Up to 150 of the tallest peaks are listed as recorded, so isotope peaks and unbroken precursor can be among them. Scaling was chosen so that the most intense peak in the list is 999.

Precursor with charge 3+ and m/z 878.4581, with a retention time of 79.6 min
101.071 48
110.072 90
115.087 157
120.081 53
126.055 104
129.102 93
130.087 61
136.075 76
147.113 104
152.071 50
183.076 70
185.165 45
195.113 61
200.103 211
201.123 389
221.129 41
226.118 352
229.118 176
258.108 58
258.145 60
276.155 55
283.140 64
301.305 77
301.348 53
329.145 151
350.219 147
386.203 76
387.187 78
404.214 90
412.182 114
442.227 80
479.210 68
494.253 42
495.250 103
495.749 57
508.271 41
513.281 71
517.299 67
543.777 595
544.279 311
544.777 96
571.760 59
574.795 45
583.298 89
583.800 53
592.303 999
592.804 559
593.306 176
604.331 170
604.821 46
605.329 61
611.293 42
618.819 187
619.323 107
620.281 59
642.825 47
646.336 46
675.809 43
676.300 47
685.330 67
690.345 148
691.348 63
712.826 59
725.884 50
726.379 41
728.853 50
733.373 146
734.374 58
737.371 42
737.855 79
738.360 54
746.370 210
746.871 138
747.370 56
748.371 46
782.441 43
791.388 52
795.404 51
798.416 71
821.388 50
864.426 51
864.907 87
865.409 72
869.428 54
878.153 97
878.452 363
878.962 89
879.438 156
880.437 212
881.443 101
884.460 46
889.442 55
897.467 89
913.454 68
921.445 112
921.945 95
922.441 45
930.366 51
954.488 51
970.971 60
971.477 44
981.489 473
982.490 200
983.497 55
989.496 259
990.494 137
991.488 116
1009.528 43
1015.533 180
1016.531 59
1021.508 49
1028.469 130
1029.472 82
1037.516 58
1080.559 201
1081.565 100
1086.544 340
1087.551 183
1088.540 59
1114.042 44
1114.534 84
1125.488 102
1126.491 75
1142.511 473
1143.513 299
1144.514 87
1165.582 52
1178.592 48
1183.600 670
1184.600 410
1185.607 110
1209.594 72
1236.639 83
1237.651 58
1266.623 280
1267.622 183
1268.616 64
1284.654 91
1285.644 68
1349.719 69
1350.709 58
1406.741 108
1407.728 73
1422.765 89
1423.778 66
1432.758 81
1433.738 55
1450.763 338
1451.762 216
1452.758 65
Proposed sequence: AQEILARDGPNALTPPPTTPEW(diox)VK, fairly high
Mods: dioxidation on W22
Chemical formula: C117H185N31O38
Calculated monoisotopic mass: 2632.3497 Da
Error: +1.1 ppm
Intensity explained: 50%
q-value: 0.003
Protein: Sodium/potassium-transporting ATPase subunit alpha-3 (Atp1a3, Q6PIC6)
Location: 58-81
Protein's organism: Mus musculus
Neutral mass: 2632.352 Da
Residues whose order the peaks leave open: A1-Q2, L5-R7, P10-N11, P17-T18, P20-V23
What each peak is: y10^2+ (592.303), y10 (1183.600), y9^2+ (543.777), y10^2+ iso1 (592.804), y10 iso1 (1184.600), p^3+ (878.452), y9 (1086.544), b14 (1450.763), y9^2+ iso1 (544.279), y11-H2O (1266.623), y8 (989.496), b14 iso1 (1451.762), b2 (200.103), b12^2+ (618.819), y11-H2O iso1 (1267.622), y9 iso1 (1087.551), y10^2+ iso2 (593.306), b3 (329.145), y5 (690.345), y8 iso1 (990.494), y10 iso2 (1185.607), b12^2+ iso1 (619.323), y1 (147.113), y8^2+ (495.250), y9^2+ iso2 (544.777), y1-H2O (129.102), y11 (1284.654), b11^2+ (583.298), a14 (1422.765), b8 (897.467), b12 (1236.639), b14-H2O (1432.758), b4 (442.227), b2-NH3 (183.076), b13 (1349.719), a14 iso1 (1423.778), b14 iso2 (1452.758), y11-H2O iso2 (1268.616), PNA internal (283.140), y5 iso1 (691.348), PP internal (195.113), y1-NH3 (130.087), QE internal (258.108), b12 iso1 (1237.651), y8^2+ iso1 (495.749), b14-NH3 (1433.738), b11^2+ iso1 (583.800), y6 (791.388), b11 (1165.582), b9 (954.488), b14^2+ (725.884), imm. Q (101.071), y11^2+ (642.825), b11-NH3^2+ (574.795), b7 (782.441), b14^2+ iso1 (726.379)

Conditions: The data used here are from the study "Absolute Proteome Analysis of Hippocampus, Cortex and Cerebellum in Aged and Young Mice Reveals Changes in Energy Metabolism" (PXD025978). The sample is from Mus musculus. Experimental condition: strain: C57BL/10J; extract: SDS lysate, MED FASP LysC and trypsin digest. Protease: trypsin. Instrument: Q Exactive HF (fragmentation by HCD).